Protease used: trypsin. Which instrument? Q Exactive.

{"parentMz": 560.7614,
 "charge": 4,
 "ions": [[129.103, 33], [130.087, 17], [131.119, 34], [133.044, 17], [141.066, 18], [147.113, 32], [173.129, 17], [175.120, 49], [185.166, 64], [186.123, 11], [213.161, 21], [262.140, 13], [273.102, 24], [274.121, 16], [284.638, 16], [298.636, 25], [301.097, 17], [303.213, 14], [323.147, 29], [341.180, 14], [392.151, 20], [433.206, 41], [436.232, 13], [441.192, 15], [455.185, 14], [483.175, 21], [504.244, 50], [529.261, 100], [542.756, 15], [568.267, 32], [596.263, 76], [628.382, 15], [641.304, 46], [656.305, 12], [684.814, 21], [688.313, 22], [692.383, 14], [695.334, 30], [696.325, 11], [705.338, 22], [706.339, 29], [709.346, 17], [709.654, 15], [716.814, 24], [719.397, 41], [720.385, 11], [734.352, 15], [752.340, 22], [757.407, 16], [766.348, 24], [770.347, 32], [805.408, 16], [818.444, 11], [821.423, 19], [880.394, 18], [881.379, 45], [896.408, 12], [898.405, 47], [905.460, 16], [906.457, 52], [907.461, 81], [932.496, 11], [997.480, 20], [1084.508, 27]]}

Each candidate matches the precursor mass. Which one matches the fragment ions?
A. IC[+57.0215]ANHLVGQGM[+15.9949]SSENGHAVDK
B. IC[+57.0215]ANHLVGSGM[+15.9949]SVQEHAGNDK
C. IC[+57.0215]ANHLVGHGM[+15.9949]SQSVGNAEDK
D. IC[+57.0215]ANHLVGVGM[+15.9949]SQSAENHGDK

IC[+57.0215]ANHLVGSGM[+15.9949]SVQEHAGNDK, option B. Per candidate, the matched b and y ions number 10 for A, 18 for B, 10 for C and 12 for D.

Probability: 99%
Peak annotations: b_5 (596.263) | y_5 (504.244) | y_8 (898.405) | y_6 (641.304) | y_8-NH3 (881.379) | y_4 (433.206) | y_1-H2O (129.103) | y_1 (147.113) | y_7 (770.347) | a_5 (568.267) | internal-ANH (323.147) | y_10 (1084.508) | b_5^2 (298.636) | y_15^2 (766.348) | y_14^2 (716.814) | y_7-H2O (752.340) | y_14-CH4SO^2 (684.814) | y_9 (997.480) | y_8-H2O (880.394) | imm C(cam) (133.044) | b_6 (709.346) | y_1-NH3 (130.087) | b_2 (274.121) | b_4-H2O (441.192) | y_10^2 (542.756) | y_15-CH4SO^2 (734.352) | y_20^3 (709.654) | internal-ANHL (436.232) | y_2 (262.140) | y_19^3 (656.305)